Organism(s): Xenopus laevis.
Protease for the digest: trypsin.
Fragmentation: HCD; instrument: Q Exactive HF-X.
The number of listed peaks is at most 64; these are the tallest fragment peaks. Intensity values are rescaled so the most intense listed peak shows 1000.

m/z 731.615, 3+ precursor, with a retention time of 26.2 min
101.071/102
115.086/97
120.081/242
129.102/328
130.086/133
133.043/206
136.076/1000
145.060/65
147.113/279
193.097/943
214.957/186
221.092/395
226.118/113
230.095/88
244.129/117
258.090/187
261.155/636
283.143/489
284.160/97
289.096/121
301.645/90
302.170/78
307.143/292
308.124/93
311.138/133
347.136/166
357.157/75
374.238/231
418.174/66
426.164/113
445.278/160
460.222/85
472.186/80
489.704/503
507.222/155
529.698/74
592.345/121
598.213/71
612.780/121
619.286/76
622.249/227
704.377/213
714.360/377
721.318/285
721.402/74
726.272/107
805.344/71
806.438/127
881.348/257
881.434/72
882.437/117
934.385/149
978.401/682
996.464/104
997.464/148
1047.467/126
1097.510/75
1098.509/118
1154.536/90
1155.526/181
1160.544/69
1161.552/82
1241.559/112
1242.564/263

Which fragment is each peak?
immonium Q (101.071), immonium F (120.081), y1-H2O (129.102), y1-NH3 (130.086), immonium C(cam) (133.043), immonium Y (136.076), y1 (147.113), a2 (283.143), y2 (307.143), b2 (311.138), int(PC(+57.02)V) (357.157), y3-H2O (418.174), b3 (426.164), int(PC(+57.02)VN(+0.98)) (472.186), y8 2+ (489.704), y4 (507.222), b5 (598.213), y5 (622.249), y6 (721.318), b6 (726.272), y7 (881.348), y8 (978.401)

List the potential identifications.
#1 YFDGDQC(+57.02)QSNPC(+57.02)VN(+0.98)AEC(+57.02)K (prob. 0.99)

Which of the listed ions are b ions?
b2, b3, b5 and b6.

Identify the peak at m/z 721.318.
m/z 721.318 corresponds to y6, i.e. the last 6 residues (VNAECK), charge 1+.

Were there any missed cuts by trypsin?
There are none.

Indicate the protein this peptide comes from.
Vitamin K-dependent protein C (proc.S, Q7SY86), residues 92 to 109; number of other genes with the same peptide: 1.